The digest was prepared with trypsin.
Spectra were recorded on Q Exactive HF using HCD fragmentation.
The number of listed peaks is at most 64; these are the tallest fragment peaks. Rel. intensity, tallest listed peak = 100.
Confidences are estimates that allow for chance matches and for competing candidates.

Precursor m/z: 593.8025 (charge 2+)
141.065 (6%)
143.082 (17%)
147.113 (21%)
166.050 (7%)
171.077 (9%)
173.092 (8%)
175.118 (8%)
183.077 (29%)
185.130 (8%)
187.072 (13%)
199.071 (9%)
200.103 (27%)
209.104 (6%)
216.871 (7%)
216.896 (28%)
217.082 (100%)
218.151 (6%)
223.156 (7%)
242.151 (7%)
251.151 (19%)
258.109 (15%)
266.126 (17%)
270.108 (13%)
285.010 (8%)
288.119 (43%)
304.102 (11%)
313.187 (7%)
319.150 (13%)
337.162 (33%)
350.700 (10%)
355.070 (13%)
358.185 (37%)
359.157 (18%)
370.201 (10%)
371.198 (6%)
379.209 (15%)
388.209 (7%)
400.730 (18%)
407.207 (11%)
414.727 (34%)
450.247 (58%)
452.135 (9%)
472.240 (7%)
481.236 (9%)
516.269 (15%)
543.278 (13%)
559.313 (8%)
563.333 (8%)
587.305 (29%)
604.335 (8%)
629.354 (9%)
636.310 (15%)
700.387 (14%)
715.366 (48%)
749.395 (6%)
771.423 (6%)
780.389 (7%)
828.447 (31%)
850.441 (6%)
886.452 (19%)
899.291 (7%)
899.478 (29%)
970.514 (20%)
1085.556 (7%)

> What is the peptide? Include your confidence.
DAATLEPPSSAK (high, 95%)

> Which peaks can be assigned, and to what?
147.113 y1 | 187.072 b2 | 218.151 y2 | 258.109 b3 | 358.185 y7++ | 359.157 b4 | 414.727 y8++ | 472.240 b5 | 715.366 y7 | 828.447 y8

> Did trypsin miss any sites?
The peptide contains none.

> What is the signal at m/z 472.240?
Identity of m/z 472.240: b5 - the first 5 residues (DAATL), charge 1+.